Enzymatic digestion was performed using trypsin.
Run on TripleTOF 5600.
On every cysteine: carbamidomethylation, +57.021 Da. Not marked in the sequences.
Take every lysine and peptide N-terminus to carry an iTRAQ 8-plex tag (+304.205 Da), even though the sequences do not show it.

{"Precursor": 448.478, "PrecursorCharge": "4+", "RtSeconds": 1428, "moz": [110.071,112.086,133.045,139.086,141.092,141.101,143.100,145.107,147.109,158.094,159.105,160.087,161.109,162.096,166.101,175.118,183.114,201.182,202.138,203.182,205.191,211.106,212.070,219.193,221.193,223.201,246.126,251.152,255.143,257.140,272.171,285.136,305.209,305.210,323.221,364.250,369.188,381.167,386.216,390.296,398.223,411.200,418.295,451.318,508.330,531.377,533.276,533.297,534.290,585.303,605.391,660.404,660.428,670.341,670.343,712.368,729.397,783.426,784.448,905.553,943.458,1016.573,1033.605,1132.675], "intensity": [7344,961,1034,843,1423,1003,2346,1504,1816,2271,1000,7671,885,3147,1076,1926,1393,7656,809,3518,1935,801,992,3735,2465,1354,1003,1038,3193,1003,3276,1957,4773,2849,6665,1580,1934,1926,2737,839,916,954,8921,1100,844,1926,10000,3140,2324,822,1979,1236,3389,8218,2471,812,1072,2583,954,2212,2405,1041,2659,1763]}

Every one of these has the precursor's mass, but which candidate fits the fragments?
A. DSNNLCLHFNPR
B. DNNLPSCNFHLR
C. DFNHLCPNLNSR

(A)

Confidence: 0.99
Annotated peaks:
110.071: Imm-H
112.086: Imm-R-NH3
158.094: y1-NH3
175.118: y1
255.143: y2-NH3
272.171: y2
305.210: intact tag
369.188: y3-NH3
386.216: y3
533.276: y4
670.341: y5
783.426: y6
943.458: y7